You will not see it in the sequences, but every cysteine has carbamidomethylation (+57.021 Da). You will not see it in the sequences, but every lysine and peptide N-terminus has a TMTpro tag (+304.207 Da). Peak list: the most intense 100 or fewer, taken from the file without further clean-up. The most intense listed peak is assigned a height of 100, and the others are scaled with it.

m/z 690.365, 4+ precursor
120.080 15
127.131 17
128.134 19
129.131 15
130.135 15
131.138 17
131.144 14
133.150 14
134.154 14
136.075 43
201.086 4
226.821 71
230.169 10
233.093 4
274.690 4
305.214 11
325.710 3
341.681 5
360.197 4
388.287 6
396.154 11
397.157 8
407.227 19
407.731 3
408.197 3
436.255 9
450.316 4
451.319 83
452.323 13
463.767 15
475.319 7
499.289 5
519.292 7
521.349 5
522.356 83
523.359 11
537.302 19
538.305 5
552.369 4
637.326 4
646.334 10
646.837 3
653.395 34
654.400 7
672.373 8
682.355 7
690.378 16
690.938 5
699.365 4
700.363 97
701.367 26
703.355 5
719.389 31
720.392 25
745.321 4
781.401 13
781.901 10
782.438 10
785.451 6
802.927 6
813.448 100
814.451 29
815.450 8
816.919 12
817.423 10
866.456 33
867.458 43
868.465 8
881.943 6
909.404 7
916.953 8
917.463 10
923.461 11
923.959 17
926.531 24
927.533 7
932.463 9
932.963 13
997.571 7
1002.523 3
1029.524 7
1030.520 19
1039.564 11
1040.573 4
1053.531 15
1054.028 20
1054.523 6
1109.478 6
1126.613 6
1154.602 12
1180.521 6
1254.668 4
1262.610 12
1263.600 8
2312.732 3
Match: MTYIIAEAGVNHN[+0.9840]GSLEMAK (0.99)
PTMs: deamidation on N13
Theoretical neutral mass: 2757.4327 Da
Intensity explained: 68%
Backbone bonds with an ion: 17 of 19
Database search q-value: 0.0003
Protein: Putative N-acetylneuraminic acid synthetase (neuB, Q6MMF1)
Organism: Bdellovibrio bacteriovorus
Precursor neutral mass: 2757.431 Da
Order taken from the database: N13-S15
Interpreted peaks: reporter (127.131), reporter (128.134), reporter (129.131), reporter (130.135), reporter (131.138), reporter (131.144), reporter (133.150), reporter (134.154), imm Y (136.075), internal AE (201.086), intact tag (305.214), internal GVNH (408.197), b_1 (436.255), y_1 (451.319), y_1 M+1 (452.323), b_2-H2O (519.292), y_2 (522.356), y_2 M+1 (523.359), b_2 (537.302), b_2 M+1 (538.305), y_9-H2O(2+) (637.326), y_9(2+) (646.334), y_9(2+) M+1 (646.837), y_3 (653.395), y_3 M+1 (654.400), a_3 (672.373), b_3-H2O (682.355), b_3 (700.363), b_3 M+1 (701.367), y_10(2+) (703.355), y_12(2+) (781.401), y_12(2+) M+1 (781.901), y_4 (782.438), a_4 (785.451), b_12(2+) (802.927), b_4 (813.448), b_4 M+1 (814.451), b_4 M+2 (815.450), y_13(2+) (816.919), y_13(2+) M+1 (817.423), y_15(2+) (916.953), b_15-H2O(2+) (923.461), b_15-H2O(2+) M+1 (923.959), b_5 (926.531), b_5 M+1 (927.533), b_15(2+) (932.463), b_15(2+) M+1 (932.963), b_6 (997.571), b_17(2+) (1053.531), b_17(2+) M+1 (1054.028), b_17(2+) M+2 (1054.523), b_7 (1126.613), y_8 (1154.602), b_9 (1254.668)

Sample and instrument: The proteins had been digested by trypsin. Data were collected on Orbitrap Fusion Lumos.